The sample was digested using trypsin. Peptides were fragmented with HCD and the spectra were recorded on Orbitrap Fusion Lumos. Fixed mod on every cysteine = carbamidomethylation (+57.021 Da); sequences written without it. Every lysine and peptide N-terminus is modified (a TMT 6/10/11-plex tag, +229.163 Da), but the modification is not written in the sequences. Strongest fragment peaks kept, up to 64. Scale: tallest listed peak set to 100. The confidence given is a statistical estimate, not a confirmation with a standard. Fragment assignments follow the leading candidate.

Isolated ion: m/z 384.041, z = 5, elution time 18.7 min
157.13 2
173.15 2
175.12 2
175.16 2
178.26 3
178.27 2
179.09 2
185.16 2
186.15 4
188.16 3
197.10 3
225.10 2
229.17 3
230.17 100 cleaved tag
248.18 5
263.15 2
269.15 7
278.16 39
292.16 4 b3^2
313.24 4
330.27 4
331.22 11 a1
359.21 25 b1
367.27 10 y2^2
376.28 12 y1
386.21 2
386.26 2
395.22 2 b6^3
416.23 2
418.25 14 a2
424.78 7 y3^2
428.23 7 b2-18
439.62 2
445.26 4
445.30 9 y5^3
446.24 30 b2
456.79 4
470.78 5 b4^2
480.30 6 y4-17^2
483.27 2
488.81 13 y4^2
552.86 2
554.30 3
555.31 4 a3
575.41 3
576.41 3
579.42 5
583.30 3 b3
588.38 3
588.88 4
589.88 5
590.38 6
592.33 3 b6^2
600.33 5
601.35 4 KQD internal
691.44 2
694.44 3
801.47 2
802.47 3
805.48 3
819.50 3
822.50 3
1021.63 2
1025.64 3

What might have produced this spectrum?
ESHKQDKK
Confidence: high, 99%
Close rivals: none

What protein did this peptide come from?
Translation machinery-associated protein 16 (Tma16, A0A061IN09), residues 68 to 75.